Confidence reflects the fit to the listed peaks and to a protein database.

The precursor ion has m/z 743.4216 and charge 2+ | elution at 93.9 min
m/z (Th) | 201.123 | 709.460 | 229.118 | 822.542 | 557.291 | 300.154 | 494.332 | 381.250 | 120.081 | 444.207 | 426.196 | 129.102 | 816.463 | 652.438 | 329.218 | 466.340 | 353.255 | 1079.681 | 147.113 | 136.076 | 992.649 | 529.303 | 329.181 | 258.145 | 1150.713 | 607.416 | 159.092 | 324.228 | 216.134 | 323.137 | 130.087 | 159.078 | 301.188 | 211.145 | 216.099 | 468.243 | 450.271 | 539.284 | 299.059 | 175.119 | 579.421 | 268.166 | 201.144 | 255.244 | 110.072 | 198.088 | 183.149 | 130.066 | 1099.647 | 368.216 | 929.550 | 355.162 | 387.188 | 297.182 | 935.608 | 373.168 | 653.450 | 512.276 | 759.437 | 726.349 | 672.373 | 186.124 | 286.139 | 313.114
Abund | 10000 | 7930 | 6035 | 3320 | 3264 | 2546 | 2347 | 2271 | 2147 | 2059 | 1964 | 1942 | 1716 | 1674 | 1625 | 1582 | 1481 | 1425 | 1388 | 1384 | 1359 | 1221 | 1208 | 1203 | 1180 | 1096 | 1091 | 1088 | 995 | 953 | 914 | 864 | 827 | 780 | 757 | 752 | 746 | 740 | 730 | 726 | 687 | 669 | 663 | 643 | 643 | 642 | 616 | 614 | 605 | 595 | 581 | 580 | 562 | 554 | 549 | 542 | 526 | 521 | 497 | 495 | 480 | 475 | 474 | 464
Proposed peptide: DIASGLIGP[+15.9949]LIIC[+57.0215]K (70%)
Neutral mass: 1484.829 Da
Peak labels:
  201.123 a2+
  229.118 b2+
  557.291 b6+
  300.154 b3+
  444.207 b5+
  426.196 b5-H2O+
  129.102 y1-H2O+
  816.463 y7+
  147.113 y1+
  329.181 int(IASG)
  258.145 int(SGL)
  130.087 y1-NH3+
  216.099 int(ASG)
  539.284 b6-H2O+
  198.088 int(ASG-H2O)
  1099.647 y10+
  929.550 y8+
  387.188 b4+
  759.437 y6+

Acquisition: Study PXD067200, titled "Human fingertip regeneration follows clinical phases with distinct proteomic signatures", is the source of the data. Taxon: Homo sapiens. Recorded for this sample: material: wound fluid; clinical group: fingertip amputation wound; treatment: silicone finger cap. The enzyme used for digestion was trypsin. The data come from Q Exactive HF.